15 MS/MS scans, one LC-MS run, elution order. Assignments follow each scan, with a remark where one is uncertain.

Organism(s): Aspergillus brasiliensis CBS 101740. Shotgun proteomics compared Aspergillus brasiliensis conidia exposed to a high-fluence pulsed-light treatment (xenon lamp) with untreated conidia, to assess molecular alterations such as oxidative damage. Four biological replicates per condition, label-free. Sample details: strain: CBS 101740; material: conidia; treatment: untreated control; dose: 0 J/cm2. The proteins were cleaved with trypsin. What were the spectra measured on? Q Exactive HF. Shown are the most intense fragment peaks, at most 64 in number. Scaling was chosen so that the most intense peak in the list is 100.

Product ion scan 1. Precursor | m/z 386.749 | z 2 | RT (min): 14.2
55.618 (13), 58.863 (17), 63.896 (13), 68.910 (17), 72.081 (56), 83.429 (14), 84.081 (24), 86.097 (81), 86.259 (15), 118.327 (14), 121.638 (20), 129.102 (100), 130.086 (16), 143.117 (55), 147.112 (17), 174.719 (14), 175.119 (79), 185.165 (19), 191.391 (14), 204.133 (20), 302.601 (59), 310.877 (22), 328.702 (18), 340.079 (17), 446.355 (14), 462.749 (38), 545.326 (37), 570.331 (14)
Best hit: no peptide assigned

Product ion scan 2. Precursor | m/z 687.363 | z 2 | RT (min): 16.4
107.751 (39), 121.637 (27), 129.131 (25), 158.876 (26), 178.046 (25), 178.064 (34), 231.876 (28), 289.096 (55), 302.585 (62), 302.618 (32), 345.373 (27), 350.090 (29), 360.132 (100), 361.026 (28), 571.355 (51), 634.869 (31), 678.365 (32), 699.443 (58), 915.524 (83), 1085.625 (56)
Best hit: C[Carbamidomethyl]QAVTDKPSVIR (prob. 0.90)
Taxon: Aspergillus brasiliensis
Fragment ions:
360.132  b3
915.524  y8
699.443  y6
1085.625  y10
289.096  b2
571.355  y5
678.365  p-H2O²⁺

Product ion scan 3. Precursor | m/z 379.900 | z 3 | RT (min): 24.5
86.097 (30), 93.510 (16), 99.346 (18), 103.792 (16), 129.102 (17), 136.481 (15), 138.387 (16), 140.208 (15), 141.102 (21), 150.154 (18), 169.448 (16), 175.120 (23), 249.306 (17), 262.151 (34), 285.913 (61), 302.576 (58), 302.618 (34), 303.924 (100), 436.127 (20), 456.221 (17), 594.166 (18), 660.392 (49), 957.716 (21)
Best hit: unidentified

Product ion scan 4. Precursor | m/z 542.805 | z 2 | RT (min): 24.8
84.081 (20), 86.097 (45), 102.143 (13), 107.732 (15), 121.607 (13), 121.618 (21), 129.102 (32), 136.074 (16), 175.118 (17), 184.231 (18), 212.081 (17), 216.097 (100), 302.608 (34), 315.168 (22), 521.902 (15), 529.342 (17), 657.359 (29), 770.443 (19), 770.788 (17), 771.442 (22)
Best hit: unidentified

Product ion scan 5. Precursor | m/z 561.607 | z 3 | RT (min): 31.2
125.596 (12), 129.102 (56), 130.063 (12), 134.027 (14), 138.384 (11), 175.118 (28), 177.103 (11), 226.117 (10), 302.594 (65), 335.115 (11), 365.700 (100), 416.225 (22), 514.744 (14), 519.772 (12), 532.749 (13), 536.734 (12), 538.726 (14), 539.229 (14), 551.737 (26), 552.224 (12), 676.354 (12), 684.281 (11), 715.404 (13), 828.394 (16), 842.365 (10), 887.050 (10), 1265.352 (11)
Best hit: unassigned

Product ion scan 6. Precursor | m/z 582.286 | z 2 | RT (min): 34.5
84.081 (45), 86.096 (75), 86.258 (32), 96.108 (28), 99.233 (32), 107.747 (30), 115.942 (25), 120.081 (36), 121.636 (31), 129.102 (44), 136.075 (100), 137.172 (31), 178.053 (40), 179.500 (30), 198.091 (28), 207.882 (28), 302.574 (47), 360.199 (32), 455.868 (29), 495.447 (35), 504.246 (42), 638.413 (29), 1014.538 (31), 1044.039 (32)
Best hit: unassigned

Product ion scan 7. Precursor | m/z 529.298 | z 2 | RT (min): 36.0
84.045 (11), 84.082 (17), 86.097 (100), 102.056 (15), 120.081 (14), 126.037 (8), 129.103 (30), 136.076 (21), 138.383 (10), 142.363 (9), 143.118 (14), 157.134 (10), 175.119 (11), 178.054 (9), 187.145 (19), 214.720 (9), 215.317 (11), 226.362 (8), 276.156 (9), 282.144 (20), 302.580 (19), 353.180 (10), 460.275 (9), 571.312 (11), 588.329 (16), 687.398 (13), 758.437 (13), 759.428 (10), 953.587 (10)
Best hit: EGLAVQAIEK (prob. 0.95)
Taxon: Aspergillus brasiliensis
Fragment ions:
86.097  immonium L/I
129.103  y1-H2O
282.144  b3-H2O
84.082  immonium K-NH3
588.329  y5
102.056  a1
758.437  y7
687.398  y6
571.312  y5-NH3
84.045  immonium E-H2O
353.180  b4-H2O
460.275  y4
276.156  y2

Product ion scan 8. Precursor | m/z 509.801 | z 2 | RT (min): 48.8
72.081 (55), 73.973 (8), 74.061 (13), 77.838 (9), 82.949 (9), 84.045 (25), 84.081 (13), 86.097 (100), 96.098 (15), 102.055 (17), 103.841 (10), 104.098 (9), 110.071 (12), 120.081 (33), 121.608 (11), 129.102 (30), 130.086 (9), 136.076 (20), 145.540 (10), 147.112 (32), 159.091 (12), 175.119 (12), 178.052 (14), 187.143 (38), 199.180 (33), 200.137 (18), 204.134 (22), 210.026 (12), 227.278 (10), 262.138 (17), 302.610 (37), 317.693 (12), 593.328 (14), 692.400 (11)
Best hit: no peptide assigned

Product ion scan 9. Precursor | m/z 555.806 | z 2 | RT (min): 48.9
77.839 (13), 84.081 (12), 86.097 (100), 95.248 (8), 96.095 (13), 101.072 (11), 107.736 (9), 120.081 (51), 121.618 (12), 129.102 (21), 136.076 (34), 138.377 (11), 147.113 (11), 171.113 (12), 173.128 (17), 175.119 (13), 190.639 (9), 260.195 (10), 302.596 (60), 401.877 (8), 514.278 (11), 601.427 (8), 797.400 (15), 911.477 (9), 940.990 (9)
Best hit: no confident match

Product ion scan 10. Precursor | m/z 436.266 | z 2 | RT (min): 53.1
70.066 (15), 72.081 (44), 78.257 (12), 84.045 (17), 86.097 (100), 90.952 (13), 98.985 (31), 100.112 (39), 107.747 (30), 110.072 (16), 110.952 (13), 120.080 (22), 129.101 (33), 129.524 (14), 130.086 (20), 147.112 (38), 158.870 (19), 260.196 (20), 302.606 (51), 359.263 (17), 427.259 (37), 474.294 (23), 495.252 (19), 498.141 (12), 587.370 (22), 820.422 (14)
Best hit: QGVLDVLK (prob. 0.95)
Taxon: Aspergillus brasiliensis
Fragment ions:
86.097  immonium L/I
72.081  immonium V
147.112  y1
427.259  p-H2O²⁺
129.101  y1-H2O
474.294  y4
587.370  y5
130.086  y1-NH3
260.196  y2
495.252  b5-H2O
359.263  y3
84.045  immonium Q-NH3

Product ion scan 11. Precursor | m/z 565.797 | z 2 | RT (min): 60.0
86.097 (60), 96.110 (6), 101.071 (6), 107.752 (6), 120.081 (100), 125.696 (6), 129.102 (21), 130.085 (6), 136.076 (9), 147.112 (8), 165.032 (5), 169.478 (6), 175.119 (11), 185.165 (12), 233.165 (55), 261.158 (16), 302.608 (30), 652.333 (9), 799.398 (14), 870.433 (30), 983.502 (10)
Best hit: no peptide assigned

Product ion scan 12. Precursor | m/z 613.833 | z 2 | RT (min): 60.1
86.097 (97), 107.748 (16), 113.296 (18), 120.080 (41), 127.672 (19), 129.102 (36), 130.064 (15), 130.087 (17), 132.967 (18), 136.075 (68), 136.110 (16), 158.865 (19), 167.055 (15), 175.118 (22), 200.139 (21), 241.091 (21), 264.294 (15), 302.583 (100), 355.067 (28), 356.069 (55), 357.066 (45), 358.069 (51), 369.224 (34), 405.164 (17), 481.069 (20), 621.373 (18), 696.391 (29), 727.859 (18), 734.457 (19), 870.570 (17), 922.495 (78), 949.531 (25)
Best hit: unknown

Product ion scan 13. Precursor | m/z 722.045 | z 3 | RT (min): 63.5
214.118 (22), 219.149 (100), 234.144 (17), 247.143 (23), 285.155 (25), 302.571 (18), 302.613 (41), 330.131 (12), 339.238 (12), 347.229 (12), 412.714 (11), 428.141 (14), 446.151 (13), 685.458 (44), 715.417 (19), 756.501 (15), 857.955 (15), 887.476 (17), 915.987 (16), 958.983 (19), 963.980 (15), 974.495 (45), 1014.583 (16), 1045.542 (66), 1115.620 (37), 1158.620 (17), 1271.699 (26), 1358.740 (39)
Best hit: unknown
Seems to contain ions of: AAAALASGDWQLIR (2+, m/z 721.89): b3 214.118, b4 285.155, y7 887.476, y9 1045.542, y10 1158.620

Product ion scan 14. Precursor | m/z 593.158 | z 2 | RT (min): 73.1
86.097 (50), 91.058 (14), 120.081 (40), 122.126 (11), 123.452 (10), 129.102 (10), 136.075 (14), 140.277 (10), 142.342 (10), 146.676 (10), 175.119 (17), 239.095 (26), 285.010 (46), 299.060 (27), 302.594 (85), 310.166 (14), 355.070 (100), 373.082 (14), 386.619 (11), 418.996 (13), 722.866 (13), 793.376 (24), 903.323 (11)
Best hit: unassigned

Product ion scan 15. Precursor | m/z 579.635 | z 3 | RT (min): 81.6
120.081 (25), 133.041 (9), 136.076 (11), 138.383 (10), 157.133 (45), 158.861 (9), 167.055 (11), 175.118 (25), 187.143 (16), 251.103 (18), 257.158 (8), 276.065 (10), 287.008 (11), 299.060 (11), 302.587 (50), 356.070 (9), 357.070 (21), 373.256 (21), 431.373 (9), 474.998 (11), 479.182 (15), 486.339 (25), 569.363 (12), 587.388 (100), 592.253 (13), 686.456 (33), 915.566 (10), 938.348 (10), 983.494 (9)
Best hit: no peptide assigned